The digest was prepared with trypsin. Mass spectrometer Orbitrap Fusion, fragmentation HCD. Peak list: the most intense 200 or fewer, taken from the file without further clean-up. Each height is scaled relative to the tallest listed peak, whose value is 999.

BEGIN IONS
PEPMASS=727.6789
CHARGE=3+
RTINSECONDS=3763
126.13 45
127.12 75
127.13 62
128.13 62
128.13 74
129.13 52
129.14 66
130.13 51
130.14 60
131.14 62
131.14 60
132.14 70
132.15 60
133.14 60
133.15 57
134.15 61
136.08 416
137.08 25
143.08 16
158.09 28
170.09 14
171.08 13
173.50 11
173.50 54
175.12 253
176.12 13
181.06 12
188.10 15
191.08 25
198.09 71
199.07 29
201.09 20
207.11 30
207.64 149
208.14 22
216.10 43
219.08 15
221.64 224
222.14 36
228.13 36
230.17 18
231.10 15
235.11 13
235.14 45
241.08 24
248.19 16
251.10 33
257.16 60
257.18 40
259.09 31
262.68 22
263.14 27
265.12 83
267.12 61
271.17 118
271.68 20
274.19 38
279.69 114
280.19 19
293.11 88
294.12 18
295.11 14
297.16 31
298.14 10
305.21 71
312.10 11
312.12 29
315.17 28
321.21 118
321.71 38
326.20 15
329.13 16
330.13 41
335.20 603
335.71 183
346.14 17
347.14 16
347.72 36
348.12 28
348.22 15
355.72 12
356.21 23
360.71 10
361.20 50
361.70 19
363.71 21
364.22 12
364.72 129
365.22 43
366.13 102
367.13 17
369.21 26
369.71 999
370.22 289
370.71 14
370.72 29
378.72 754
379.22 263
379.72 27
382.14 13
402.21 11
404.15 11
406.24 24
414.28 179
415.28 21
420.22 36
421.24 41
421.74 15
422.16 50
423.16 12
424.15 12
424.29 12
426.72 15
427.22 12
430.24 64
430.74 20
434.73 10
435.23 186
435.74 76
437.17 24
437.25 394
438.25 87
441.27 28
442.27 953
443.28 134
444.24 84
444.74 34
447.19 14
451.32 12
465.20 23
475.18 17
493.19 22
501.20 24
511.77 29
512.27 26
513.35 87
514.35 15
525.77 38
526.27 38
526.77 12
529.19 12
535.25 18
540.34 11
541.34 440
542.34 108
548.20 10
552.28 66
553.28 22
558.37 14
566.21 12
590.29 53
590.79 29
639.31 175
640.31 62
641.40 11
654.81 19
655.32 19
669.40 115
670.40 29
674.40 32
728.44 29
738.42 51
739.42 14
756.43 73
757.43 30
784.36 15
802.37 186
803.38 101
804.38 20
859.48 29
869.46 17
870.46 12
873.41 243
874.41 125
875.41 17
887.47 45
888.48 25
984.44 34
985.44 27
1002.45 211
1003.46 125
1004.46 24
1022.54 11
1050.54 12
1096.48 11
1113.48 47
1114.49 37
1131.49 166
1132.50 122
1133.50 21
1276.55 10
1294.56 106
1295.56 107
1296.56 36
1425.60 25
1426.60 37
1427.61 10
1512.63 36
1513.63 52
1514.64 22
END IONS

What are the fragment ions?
[(175.12, "y1 +R"), (274.19, "y2 +V"), (437.25, "y3 +Y"), (552.28, "y4 +D"), (639.31, "y5 +S"), (802.37, "y6 +Y"), (873.41, "y7 +A"), (1002.45, "y8 +E"), (1131.49, "y9 +E"), (1294.56, "y10 +Y"), (1425.60, "y11 +M"), (1512.63, "y12 +S"), (442.27, "b1 +(tmtpro)-H"), (221.64, "b1²⁺"), (541.34, "b2 +V"), (271.17, "b2²⁺"), (669.40, "b3 +Q"), (335.20, "b3²⁺"), (756.43, "b4 +S"), (378.72, "b4²⁺"), (887.47, "b5 +M"), (444.24, "b5²⁺"), (1050.54, "b6 +Y"), (525.77, "b6²⁺"), (590.29, "b7²⁺ +E"), (654.81, "b8²⁺ +E"), (158.09, "y1-NH3"), (257.16, "y2-NH3"), (420.22, "y3-NH3"), (535.25, "y4-NH3"), (784.36, "y6-H2O"), (984.44, "y8-H2O"), (1113.48, "y9-H2O"), (1276.55, "y10-H2O"), (326.20, "b3-H2O²⁺"), (738.42, "b4-H2O"), (369.71, "b4-H2O²⁺"), (869.46, "b5-H2O"), (435.23, "b5-H2O²⁺"), (414.28, "a1"), (513.35, "a2"), (641.40, "a3"), (728.44, "a4"), (859.48, "a5"), (1022.54, "a6"), (188.10, "int. QS-CO"), (191.08, "int. SM-CO"), (198.09, "int. QS-H2O"), (201.09, "int. EA"), (207.11, "int. AY-CO"), (216.10, "int. QS"), (219.08, "int. SM"), (228.13, "int. VQ"), (231.10, "int. EE-CO"), (235.11, "int. AY"), (235.14, "int. YV-CO"), (241.08, "int. EE-H2O"), (251.10, "int. YS"), (259.09, "int. EE"), (263.14, "int. YV"), (265.12, "int. YE-CO"), (267.12, "int. MY-CO"), (293.11, "int. YE"), (295.11, "int. MY"), (297.16, "int. VQS-H2O"), (312.12, "int. EEA-H2O"), (315.17, "int. VQS"), (329.13, "int. QSM-H2O"), (330.13, "int. EEA"), (347.14, "int. QSM"), (348.12, "int. YSD-H2O"), (366.13, "int. YSD"), (382.14, "int. SMY"), (404.15, "int. YEE-H2O"), (422.16, "int. YEE"), (424.15, "int. MYE"), (437.17, "int. AYSD"), (465.20, "int. SDYV"), (493.19, "int. YEEA"), (529.19, "int. YSDY"), (136.08, "Imm-Y"), (305.21, "whole tag"), (126.13, "reporter"), (127.12, "reporter"), (127.13, "reporter"), (128.13, "reporter"), (128.13, "reporter"), (129.13, "reporter"), (129.14, "reporter"), (130.13, "reporter"), (130.14, "reporter"), (131.14, "reporter"), (131.14, "reporter"), (132.14, "reporter"), (132.15, "reporter"), (133.14, "reporter"), (133.15, "reporter"), (134.15, "reporter"), (137.08, "Imm-Y M+1"), (176.12, "y1 M+1"), (222.14, "b1²⁺ M+1"), (271.68, "b2²⁺ M+1"), (294.12, "int. YE M+1"), (335.71, "b3²⁺ M+1"), (367.13, "int. YSD M+1"), (370.22, "b4-H2O²⁺ M+1"), (370.72, "b4-H2O²⁺ M+2"), (379.22, "b4²⁺ M+1"), (379.72, "b4²⁺ M+2"), (415.28, "a1 M+1"), (423.16, "int. YEE M+1"), (435.74, "b5-H2O²⁺ M+1"), (438.25, "y3 M+1"), (443.28, "b1 M+1"), (444.74, "b5²⁺ M+1"), (514.35, "a2 M+1"), (526.27, "b6²⁺ M+1"), (526.77, "b6²⁺ M+2"), (542.34, "b2 M+1"), (553.28, "y4 M+1"), (590.79, "b7²⁺ M+1"), (640.31, "y5 M+1"), (655.32, "b8²⁺ M+1"), (670.40, "b3 M+1"), (739.42, "b4-H2O M+1"), (757.43, "b4 M+1"), (803.38, "y6 M+1"), (804.38, "y6 M+2"), (870.46, "b5-H2O M+1"), (874.41, "y7 M+1"), (875.41, "y7 M+2"), (888.48, "b5 M+1"), (985.44, "y8-H2O M+1"), (1003.46, "y8 M+1"), (1004.46, "y8 M+2"), (1114.49, "y9-H2O M+1"), (1132.50, "y9 M+1"), (1133.50, "y9 M+2"), (1295.56, "y10 M+1"), (1296.56, "y10 M+2"), (1426.60, "y11 M+1"), (1427.61, "y11 M+2"), (1513.63, "y12 M+1"), (1514.64, "y12 M+2")]

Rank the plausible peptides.
1. (tmtpro)-HVQSMYEEAYSDYVR, very strong, 99%

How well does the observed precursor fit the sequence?
Against the calculated m/z of 727.6796, the error is -0.9 ppm.

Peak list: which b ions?
b1, b2, b3, b4, b5, b6, b7 and b8.

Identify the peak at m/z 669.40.
mz=669.40; ion=b3; description=the first 3 residues (HVQ), charge 1+